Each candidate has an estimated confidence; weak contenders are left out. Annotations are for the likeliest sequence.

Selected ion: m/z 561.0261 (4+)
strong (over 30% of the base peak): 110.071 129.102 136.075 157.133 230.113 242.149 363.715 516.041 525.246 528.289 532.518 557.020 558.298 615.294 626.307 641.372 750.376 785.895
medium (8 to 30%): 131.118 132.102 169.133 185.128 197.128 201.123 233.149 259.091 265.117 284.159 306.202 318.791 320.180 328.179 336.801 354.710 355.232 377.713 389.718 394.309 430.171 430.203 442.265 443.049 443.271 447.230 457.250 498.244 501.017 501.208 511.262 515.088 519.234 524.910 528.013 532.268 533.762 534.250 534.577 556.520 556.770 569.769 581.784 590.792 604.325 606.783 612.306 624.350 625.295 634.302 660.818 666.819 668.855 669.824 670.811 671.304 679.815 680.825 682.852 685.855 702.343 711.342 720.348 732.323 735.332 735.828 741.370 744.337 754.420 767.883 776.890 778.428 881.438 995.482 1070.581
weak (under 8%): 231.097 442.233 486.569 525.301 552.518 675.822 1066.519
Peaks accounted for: y2+ at 230.113, y4+ at 457.250, y5+ at 528.289, y6+ at 641.372, y7+ at 778.428, y7++ at 389.718, y8+ at 881.438, y9+ at 995.482, y9++ at 498.244, y10+ at 1066.519, y10++ at 533.762, y11++ at 615.294, y12++ at 679.815, y13++ at 744.337, y19++++ at 532.268, b4+ at 430.203, b5+ at 558.298, b6++ at 328.179, b7+ at 754.420, b7++ at 377.713, b8++ at 442.233, b12++ at 680.825, y5-NH3+ at 511.262, y6-NH3+ at 624.350, y10-NH3++ at 525.246, y11-NH3++ at 606.783, y12-H2O++ at 670.811, y12-NH3++ at 671.304, y13-H2O++ at 735.332, y13-NH3++ at 735.828, parent-H2O++++ at 556.520, parent-NH3++++ at 556.770, internal LA-CO at 157.133, internal PV-CO at 169.133, internal LA at 185.128, internal PV at 197.128, internal EE-CO at 231.097, internal EE at 259.091, internal GTRK at 443.271, H immonium at 110.071, Y immonium at 136.075, y19++++ M+1 at 532.518, parent-NH3++++ M+1 at 557.020
Candidates: {"DGTRKPVEEYANCHLARAPN": "secure"}
PTMs: none
Calculated monoisotopic mass: 2240.0756 Da
Precursor error: -0.2 ppm
Intensity explained: 52%
Bonds covered: 15 of 19
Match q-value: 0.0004
Source protein: Serotransferrin (TF, P02787)
Organism: Homo sapiens
Neutral mass: 2240.075 Da
Residues the ladder does not order: G2-R4, R17-A18, P19-N20

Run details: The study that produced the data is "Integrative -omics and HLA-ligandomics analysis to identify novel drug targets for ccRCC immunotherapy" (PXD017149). Species: Homo sapiens. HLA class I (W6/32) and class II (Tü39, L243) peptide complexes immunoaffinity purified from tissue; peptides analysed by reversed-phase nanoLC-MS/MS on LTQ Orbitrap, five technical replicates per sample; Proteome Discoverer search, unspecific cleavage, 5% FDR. Conditions of this sample: material: tumor tissue; clinical group: clear cell renal cell carcinoma; extract: HLA class II peptides (Tü39 and L243 immunoprecipitation). Prep note: protease digestion skipped. Note that the data were acquired on LTQ Orbitrap with HCD fragmentation.